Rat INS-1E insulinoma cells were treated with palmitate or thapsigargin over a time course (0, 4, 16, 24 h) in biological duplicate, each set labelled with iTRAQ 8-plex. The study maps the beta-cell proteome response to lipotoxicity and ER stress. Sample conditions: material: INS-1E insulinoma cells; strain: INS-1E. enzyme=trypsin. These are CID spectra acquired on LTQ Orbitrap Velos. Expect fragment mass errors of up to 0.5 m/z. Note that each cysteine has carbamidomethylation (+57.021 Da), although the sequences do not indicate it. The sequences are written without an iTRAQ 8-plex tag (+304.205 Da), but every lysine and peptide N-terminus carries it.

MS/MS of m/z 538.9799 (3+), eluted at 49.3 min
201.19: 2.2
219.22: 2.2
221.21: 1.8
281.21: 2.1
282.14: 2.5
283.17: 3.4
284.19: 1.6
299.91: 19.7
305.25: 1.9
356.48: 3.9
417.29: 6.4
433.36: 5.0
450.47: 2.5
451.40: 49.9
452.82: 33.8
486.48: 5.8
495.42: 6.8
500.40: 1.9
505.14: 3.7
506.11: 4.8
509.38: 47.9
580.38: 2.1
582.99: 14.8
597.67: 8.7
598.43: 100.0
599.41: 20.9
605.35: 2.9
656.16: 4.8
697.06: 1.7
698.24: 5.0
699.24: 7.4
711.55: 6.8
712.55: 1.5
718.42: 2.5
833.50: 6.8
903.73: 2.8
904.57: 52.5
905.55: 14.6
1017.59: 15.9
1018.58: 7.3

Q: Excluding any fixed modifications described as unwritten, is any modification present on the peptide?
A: None.

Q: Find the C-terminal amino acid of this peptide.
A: K (lysine).

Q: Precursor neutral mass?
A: By the relation M = (m/z − 1.00728) × 3, M is 1613.918 Da.

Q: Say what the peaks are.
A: {"y1 +K": 451.40, "y2 +F": 598.43, "y2^2": 299.91, "y3 +I": 711.55, "y3^2": 356.48, "y6^2 +IDA": 506.11, "b3 +QGD": 605.35, "b4 +I": 718.42, "b5 +D": 833.50, "b5^2": 417.29, "b6 +A": 904.57, "b6^2": 452.82, "b7 +I": 1017.59, "b7^2": 509.38, "y2-H2O": 580.38, "b8^2 or y8-H2O^2": 582.99, "y2 13C": 599.41, "y3 13C": 712.55, "b6 13C": 905.55, "b7 13C": 1018.58}

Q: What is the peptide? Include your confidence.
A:
1. QGDIDAIFK, confident

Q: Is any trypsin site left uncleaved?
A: No missed sites.

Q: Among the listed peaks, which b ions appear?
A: b3, b4, b5, b6 and b7.

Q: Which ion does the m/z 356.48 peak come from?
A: The peak at m/z 356.48 belongs to y3^2, i.e. the last 3 residues (IFK), charge 2+.

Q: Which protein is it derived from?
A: Eukaryotic translation initiation factor 4H (Eif4h, Q5XI72, Rattus norvegicus), residues 55 to 63.